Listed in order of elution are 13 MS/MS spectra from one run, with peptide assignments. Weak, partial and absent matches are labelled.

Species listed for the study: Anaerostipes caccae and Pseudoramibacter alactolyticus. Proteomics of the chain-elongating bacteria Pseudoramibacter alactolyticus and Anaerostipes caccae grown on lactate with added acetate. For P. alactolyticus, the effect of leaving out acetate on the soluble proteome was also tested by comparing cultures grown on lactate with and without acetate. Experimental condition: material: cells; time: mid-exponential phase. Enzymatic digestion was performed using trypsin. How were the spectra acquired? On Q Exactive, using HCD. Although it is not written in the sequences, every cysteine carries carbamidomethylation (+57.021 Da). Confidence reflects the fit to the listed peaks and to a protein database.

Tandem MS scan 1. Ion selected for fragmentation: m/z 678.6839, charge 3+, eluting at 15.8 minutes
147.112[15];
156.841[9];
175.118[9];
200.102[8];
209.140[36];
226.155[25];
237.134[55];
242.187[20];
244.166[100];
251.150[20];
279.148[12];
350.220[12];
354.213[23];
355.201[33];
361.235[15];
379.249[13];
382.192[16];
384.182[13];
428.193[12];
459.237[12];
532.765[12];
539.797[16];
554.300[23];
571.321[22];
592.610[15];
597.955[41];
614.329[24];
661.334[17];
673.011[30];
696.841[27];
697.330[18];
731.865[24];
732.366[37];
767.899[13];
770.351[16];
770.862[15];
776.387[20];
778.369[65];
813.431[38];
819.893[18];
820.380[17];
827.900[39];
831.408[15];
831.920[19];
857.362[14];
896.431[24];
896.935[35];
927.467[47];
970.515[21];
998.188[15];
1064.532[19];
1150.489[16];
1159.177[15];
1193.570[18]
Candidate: KLHVYAGAEHNNQAQQPK with an M+1 precursor (0.99)
Peak annotations: y2 244.166; y14^2 778.369; internal HV 237.134; y8 927.467; y16^3 597.955; y15^2 827.900; y7 813.431; b13^2 isotope 732.366; internal HV-CO 209.140; y16^2 isotope 896.935; y3-NH3 355.201; y13^2 696.841; y2-H2O 226.155; y16^2 896.431; b13^2 731.865; y5-NH3 554.300; y3-H2O 354.213; y5 571.321; internal LH 251.150; b2 242.187; y9 1064.532; y10 1193.570; y1 147.112; b3-H2O 361.235; b15^2 831.408; b3 379.249; internal LHV 350.220; y9^2 532.765; internal NNQA 428.193; internal QA 200.102

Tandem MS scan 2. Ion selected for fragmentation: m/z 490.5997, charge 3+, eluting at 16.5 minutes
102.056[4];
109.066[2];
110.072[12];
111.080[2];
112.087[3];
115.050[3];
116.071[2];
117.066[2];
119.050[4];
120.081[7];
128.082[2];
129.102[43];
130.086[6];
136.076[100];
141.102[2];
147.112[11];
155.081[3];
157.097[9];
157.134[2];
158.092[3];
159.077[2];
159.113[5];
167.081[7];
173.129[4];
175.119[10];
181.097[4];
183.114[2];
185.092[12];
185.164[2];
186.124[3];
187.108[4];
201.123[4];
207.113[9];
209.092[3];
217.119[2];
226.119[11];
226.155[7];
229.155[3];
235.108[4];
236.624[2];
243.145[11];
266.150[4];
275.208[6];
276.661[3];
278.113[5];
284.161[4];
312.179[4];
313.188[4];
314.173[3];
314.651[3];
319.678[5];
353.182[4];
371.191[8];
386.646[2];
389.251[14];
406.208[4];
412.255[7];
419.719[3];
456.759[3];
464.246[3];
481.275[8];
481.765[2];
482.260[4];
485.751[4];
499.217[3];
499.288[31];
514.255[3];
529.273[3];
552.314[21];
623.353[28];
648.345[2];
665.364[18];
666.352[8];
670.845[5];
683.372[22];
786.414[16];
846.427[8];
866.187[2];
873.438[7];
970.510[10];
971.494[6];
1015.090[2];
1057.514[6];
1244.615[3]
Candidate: KPSVSPSYAYNKK with an M+1 precursor (0.99)
Peak annotations: imm Y 136.076; y1-H2O 129.102; b5 499.288; y5 623.353; b7 683.372; y4 552.314; b7-H2O 665.364; y6 786.414; y3 389.251; internal PS 185.092; y1 147.112; internal NK 243.145; y8 970.510; internal YA-CO 207.113; b3^2 157.097; b8 846.427; internal PSVS 371.191; b5-H2O 481.275; b7-NH3 666.352; b4 412.255; b2 226.155; internal PS-H2O 167.081; y7 873.438; y2 275.208; y1-NH3 130.086; internal SV-CO 159.113; internal YN 278.113; y12^2 670.845; b3 313.188; internal PSV-H2O 266.150; y5^2 312.179; b5-NH3 482.260; internal PSV 284.161; internal YA 235.108; internal SV 187.108; y8^2 485.751; internal YNK 406.208; y4^2 276.661; y9^2 529.273

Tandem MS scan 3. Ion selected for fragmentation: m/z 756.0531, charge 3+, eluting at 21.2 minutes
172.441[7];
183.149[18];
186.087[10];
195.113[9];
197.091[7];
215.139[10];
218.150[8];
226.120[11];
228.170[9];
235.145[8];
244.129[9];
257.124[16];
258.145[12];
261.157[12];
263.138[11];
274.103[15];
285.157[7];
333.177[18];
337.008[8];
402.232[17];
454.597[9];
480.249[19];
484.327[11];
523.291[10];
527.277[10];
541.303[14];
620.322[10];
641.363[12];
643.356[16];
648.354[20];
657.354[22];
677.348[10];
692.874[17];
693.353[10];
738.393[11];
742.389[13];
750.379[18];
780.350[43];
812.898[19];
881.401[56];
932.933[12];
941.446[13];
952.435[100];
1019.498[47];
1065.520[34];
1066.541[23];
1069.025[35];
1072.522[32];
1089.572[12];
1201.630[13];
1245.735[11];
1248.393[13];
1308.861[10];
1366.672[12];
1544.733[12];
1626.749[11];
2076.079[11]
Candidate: KVGVQEGTTGDKLATGENFGEK with an M+1 precursor (0.99)
Peak annotations: y9 952.435; y8 881.401; y20^2 1019.498; y7 780.350; y21^2 1069.025; y10 1065.520; b11 1072.522; b13^2 657.354; b13-H2O^2 648.354; y4 480.249; y16^2 812.898; y3 333.177; b14^2 692.874; internal TGD 274.103; y18^2 941.446; b6 641.363; y2-H2O 258.145; y18-NH3^2 932.933; b2 228.170; internal DK 244.129; internal GVQ 285.157

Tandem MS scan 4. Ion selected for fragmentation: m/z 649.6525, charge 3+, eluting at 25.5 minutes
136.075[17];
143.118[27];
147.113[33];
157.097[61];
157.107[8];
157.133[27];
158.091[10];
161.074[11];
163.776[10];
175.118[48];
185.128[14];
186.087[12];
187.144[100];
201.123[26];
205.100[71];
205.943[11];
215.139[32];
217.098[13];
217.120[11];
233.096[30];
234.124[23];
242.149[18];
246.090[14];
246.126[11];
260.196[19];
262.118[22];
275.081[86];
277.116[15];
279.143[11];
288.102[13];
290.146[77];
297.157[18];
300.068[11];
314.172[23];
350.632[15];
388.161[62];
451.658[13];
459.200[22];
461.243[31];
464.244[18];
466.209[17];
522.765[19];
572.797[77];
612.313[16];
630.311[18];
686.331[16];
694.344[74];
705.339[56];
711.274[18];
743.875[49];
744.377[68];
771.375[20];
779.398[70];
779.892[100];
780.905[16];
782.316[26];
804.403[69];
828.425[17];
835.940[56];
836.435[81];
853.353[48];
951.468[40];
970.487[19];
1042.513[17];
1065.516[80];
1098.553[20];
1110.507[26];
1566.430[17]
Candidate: NCLAVGADHAYLVRDDR with an M+2 precursor (0.99)
Peak annotations: b2 275.081; y15^2 isotope 836.435; y2 290.146; y9^2 572.797; y12^2 694.344; y14^2 779.398; y13^2 isotope 744.377; b3 388.161; y15^2 835.940; y13^2 743.875; y1 175.118; b4 459.200; y10^2 630.311; imm Y 136.075; b7 686.331; y1-NH3 158.091; y1-H2O 157.107

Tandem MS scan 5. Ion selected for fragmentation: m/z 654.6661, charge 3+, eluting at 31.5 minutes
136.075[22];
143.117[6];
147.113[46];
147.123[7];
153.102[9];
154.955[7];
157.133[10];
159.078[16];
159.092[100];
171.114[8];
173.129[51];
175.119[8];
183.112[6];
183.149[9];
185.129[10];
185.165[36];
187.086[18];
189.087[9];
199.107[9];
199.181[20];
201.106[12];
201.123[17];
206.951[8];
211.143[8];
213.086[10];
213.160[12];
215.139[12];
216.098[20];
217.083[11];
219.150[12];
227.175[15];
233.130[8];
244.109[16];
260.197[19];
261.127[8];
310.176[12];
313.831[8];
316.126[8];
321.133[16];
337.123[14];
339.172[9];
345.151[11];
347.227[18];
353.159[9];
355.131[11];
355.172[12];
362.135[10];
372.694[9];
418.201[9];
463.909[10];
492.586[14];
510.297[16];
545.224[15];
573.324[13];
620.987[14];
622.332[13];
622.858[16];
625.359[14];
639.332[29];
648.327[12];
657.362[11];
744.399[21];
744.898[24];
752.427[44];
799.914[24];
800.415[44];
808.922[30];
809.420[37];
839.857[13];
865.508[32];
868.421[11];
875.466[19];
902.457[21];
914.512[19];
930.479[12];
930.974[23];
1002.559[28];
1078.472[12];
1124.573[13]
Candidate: TGWENENKHLIEYSLK with an M+1 precursor (0.99)
Peak annotations: imm W 159.092; internal SL-CO 173.129; y1 147.113; y6 752.427; y13-NH3^2 800.415; y13^2 isotope 809.420; y7 865.508; y13^2 808.922; y5 639.332; y8 1002.559; y12^2 isotope 744.898; y13-H2O^2 799.914; y15^2 isotope 930.974; imm Y 136.075; y12^2 744.399; internal LI-CO 199.181; y2 260.197; y3 347.227; internal SL 201.123; b2 159.078; internal GW 244.109; y4 510.297; y10^2 622.858; internal LI 227.175; y15^2 930.479; parent-H2O^3 648.327; b9-H2O 1078.472; b3 345.151; internal SL-H2O 183.112

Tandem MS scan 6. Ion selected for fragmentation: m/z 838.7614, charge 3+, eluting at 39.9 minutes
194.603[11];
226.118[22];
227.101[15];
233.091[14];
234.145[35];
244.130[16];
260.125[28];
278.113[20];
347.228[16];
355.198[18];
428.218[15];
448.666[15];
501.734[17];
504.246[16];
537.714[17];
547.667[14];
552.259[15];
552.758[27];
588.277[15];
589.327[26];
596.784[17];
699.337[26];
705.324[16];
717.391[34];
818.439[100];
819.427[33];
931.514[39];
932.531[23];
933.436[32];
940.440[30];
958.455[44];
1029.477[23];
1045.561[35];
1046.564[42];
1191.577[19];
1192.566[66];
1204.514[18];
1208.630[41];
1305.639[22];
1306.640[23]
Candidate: SATPEKDQTYALYNLTQNQLSK with an M+1 precursor (0.99)
Peak annotations: y7 818.439; b11 1192.566; b9 958.455; y9 isotope 1046.564; y10 1208.630; y8 931.514; y2 234.145; y9 1045.561; y6 717.391; b9-H2O 940.440; b3 260.125; b10-H2O^2 isotope 552.758; internal PEKDQT 699.337; y5 589.327; b12 isotope 1306.640; b12 1305.639; internal YN 278.113; internal PEK 355.198; b11^2 596.784; y3 347.228; internal KD 244.130; internal PE 227.101; b10-H2O^2 552.259

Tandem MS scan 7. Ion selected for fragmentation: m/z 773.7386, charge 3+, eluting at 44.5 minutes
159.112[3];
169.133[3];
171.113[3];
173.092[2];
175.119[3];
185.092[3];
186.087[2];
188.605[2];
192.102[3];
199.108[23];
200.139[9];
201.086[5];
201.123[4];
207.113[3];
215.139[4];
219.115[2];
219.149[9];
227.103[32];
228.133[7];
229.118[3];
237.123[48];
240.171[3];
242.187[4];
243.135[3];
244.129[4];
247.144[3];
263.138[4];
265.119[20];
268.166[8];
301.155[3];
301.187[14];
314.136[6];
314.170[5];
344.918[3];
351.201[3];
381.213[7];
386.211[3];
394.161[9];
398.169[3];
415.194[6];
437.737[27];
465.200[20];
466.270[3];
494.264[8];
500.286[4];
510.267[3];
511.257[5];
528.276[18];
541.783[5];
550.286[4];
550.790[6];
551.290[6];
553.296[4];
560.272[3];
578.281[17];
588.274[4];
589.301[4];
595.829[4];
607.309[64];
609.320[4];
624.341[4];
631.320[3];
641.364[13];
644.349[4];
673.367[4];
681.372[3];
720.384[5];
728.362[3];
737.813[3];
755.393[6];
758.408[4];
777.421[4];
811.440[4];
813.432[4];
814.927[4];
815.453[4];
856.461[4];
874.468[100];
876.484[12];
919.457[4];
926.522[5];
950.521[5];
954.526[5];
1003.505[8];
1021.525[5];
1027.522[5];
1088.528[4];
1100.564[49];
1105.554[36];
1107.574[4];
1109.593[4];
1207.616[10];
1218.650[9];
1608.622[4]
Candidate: TYEAIIKGDNIPEPGIPESFK with an M+1 precursor (0.99)
Peak annotations: y8 874.468; y5 607.309; y10 1100.564; a2 237.123; b10 1105.554; internal PE 227.103; y8^2 437.737; internal PE-CO 199.108; b2 265.119; b4 465.200; b5 578.281; b8 876.484; b3 394.161; internal NI-CO 200.139; internal PGI 268.166; internal PEPGI 494.264; y9 1003.505; y3 381.213; internal NI 228.133; y10^2 isotope 551.290; internal PES 314.136; y10^2 550.790; internal KGDN 415.194; internal EA 201.086; internal EAI 314.170; y10-H2O^2 541.783; b10-NH3 1088.528; internal IK 242.187; a5 550.286; y7 777.421; y5-H2O 589.301; b5-H2O 560.272; internal GI 171.113; internal EA-CO 173.092

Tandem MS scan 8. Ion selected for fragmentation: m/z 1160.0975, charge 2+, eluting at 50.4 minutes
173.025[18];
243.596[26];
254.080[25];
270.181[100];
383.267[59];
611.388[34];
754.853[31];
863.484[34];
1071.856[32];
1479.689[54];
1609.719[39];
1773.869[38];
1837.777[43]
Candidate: IGVLVEVETDVVNDDIKEM[Oxidation]GK with an M+1 precursor (0.60)
Peak annotations: b3 270.181; b4 383.267; y13 1479.689; b6 611.388

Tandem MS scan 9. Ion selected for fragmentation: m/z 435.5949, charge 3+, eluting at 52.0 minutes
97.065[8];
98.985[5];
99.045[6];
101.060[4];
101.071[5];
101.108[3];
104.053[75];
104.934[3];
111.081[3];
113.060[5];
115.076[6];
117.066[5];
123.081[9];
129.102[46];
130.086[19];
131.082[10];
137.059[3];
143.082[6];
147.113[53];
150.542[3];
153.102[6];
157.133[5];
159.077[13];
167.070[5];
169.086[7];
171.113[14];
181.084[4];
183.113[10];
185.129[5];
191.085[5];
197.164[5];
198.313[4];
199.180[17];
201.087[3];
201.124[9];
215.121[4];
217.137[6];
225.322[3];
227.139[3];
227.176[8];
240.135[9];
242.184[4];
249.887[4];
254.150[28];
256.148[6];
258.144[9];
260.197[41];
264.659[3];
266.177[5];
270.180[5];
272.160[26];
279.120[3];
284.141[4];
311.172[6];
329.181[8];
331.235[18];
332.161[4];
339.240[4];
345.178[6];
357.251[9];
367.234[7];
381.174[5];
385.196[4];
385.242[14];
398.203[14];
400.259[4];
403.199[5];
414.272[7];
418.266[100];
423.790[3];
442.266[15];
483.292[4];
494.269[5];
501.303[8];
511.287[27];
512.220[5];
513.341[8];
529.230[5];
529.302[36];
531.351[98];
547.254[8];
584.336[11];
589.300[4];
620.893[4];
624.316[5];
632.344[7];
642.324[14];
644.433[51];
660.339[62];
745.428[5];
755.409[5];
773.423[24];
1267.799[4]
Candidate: KEALSMLLSALK with an M+1 precursor (0.99)
Peak annotations: y4 418.266; y5 531.351; imm M 104.053; b6 660.339; y1 147.113; y6 644.433; y1-H2O 129.102; y2 260.197; b5 529.302; internal ALS-H2O 254.150; b5-H2O 511.287; internal ALS 272.160; b7 773.423; y1-NH3 130.086; y3 331.235; internal LL-CO 199.180; b4 442.266; internal LLSA 385.242; b6-H2O 642.324; internal SA 159.077; internal SA-CO 131.082; y4-NH3^2 201.124; b2-H2O 240.135; b2 258.144; b3 329.181; y5-H2O 513.341; internal LL 227.176; a5 501.303; a4 414.272; a6 632.344; b5-H2O^2 256.148; b3-H2O 311.172; y5^2 266.177; a7 745.428; internal AL 185.129; internal ALSM 403.199; internal AL-CO 157.133; b7-H2O 755.409; y2-H2O 242.184; y4-H2O 400.259; internal LSM 332.161; a1 101.108; internal EA 201.087

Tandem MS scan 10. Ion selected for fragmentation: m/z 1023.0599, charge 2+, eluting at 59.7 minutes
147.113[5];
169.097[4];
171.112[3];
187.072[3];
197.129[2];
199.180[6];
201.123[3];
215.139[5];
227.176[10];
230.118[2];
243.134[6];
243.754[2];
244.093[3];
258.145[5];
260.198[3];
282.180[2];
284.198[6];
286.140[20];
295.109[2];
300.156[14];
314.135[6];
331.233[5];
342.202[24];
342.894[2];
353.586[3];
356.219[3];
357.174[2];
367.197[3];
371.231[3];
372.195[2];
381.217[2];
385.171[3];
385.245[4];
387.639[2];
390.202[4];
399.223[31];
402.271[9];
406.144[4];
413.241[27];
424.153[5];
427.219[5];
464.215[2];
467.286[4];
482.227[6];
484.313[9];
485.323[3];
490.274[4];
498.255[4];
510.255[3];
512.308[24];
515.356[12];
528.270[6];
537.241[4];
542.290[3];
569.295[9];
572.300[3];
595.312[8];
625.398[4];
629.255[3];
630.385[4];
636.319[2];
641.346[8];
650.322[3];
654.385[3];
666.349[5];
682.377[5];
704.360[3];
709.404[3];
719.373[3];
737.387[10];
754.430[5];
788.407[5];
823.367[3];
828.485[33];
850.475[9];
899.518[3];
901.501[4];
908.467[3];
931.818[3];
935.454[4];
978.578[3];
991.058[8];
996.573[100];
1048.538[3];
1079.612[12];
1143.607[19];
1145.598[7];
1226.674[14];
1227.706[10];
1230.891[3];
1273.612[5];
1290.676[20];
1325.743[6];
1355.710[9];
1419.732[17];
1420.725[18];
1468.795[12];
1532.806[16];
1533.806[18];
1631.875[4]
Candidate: LLDAVLEFM[Oxidation]PAPTDIAAIK with an M+1 precursor (0.99)
Peak annotations: y10 996.573; y8 828.485; internal LDAV 399.223; b4 413.241; b5 512.308; b3 342.202; internal DAV 286.140; y12 1290.676; y11 1143.607; y14 isotope 1533.806; y13 isotope 1420.725; y13 1419.732; y14 1532.806; y12-CH4SO 1226.674; internal LDA 300.156; y5 515.356; y11-CH4SO 1079.612; b2 227.176; a5 484.313; y4 402.271; internal PTDIAA 569.295; internal PAPTDI 595.312; b10 1145.598; internal PAPTD 482.227; internal LE 243.134; a2 199.180; internal PTD 314.135; internal AVL 284.198; internal PTDI 427.219; y3 331.233; internal EFM[Oxidation] 424.153; y1 147.113; b7 754.430; internal LE-CO 215.139; internal PTDIA 498.255; b6 625.398; internal EFM[Oxidation]-H2O 406.144; b8 901.501; internal LEF 390.202; y4-NH3 385.245; y6 630.385; internal LEFM[Oxidation] 537.241; y15 1631.875; internal PA 169.097; y10-NH3^2 490.274; b9 1048.538; y9 899.518; y2 260.198; y11^2 572.300; internal DA 187.072; internal AV 171.112; internal PAPT 367.197; internal APTD 385.171; internal FM[Oxidation] 295.109

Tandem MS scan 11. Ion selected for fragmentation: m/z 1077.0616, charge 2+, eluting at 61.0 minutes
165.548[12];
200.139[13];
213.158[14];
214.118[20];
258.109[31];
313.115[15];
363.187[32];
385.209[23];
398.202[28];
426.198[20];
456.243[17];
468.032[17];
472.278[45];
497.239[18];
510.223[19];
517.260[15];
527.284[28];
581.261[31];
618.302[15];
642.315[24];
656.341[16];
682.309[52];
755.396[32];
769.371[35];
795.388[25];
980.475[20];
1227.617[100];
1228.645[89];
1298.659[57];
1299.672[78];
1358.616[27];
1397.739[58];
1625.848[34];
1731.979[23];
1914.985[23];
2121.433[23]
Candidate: AADLGVDIVAPTLFGYTEATK with an M+1 precursor (0.90)
Peak annotations: y11 1227.617; y12 isotope 1299.672; y13 1397.739; y12 1298.659; y7 769.371; y15 1625.848; b8 755.396; b3 258.109; b6 527.284; b7 642.315; internal DLGV 385.209

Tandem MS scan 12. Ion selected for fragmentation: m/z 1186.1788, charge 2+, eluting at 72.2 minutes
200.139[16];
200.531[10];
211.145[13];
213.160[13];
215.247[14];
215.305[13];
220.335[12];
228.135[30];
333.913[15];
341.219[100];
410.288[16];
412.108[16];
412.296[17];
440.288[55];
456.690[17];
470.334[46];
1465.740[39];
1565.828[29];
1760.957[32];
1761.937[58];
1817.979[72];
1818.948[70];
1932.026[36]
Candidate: IVQVLGPVVDVEFDGGYLPLIK with an M+1 precursor (0.90)
Peak annotations: b3 341.219; y17 1817.979; b4 440.288; y4 470.334; y16 1760.957; internal VQ 228.135; internal VQ-CO 200.139; b2 213.160; internal LP 211.145

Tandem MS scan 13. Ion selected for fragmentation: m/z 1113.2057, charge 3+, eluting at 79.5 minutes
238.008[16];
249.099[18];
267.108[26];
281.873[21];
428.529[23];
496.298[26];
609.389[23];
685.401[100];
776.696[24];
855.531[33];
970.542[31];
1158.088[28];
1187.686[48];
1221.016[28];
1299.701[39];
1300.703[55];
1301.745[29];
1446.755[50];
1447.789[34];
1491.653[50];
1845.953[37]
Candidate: EHAPEIEFGYTTDPETAFTDIDFVLAHIR with an M+3 precursor (0.90)
Peak annotations: y11 isotope 1300.703; y12 1446.755; y11 1299.701; y7 855.531; y8 970.542; y4 496.298; b2 267.108; y5 609.389; b2-H2O 249.099